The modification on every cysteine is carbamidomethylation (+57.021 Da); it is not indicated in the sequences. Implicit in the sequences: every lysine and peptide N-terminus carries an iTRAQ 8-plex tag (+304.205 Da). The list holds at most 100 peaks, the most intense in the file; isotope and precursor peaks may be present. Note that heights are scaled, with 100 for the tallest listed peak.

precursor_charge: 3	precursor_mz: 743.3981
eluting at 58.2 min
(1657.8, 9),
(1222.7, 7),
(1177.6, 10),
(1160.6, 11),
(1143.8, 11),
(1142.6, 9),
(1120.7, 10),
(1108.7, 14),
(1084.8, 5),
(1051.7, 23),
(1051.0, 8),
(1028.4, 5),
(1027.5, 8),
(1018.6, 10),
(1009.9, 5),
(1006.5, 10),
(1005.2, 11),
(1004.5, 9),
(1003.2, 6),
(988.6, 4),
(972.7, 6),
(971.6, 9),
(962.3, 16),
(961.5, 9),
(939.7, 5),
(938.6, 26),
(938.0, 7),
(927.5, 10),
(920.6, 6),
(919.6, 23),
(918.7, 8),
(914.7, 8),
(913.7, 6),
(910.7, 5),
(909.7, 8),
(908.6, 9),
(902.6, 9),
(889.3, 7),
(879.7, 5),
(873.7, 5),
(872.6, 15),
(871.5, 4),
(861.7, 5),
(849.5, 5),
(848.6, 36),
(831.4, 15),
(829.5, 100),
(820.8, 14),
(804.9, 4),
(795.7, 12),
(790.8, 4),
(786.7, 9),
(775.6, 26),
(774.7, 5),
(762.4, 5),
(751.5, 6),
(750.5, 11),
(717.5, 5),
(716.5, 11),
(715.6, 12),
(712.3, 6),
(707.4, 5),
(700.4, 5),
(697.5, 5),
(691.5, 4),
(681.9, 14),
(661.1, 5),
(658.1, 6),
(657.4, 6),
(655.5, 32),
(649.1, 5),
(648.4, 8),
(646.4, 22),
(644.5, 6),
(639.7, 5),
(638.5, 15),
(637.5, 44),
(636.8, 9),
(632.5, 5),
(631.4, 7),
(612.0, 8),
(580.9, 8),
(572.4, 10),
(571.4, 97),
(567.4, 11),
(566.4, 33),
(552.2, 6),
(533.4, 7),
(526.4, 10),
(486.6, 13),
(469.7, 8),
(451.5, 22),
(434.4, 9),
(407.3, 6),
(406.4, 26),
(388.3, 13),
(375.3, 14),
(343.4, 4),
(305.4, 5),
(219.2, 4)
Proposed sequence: EVLEYLGNSANYPVSIR
Est. probability: 0.99
Modifications: only the fixed ones; Monoisotopic mass: 2227.1792 Da; Mass error: -3.0 ppm; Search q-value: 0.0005; Observed mass: 2227.172 Da; Order not shown by the fragments: L3-E4, N11-Y12, P13-V14, S15-R17
Fragment ions: 829.5 b(12)^2+ | 571.4 y(5) | 848.6 y(7) | 655.5 b(9)^2+ | 938.6 b(5) | 406.4 a(1) | 775.6 b(4) | 1051.7 b(6) | 919.6 y(8) | 451.5 y(8)-18^2+ | 831.4 y(7)-17 | 375.3 y(3) | 1108.7 b(7) | 388.3 b(4)^2+ | 1160.6 y(11)-17 | 1018.6 b(16)-18^2+ | 1177.6 y(11) | 927.5 b(14)^2+ | 526.4 b(6)^2+ | 1120.7 y(10) | 572.4 y(5) isotope | 1006.5 y(9) | 1657.8 b(12) | 434.4 b(1) | 612.0 b(8)^2+ | 918.7 b(14)-18^2+ | 1222.7 b(8) | 533.4 b(2) | 849.5 y(7) isotope | 939.7 b(5) isotope | 988.6 y(9)-18

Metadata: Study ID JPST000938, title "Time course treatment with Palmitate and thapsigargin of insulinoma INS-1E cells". The sample derives from Rattus rattus. Sample details: material: INS-1E insulinoma cells; strain: INS-1E. Protease: trypsin. The mass spectrometer used was LTQ Orbitrap Velos, with CID as the fragmentation method. Fragment m/z values are accurate only to about 0.5.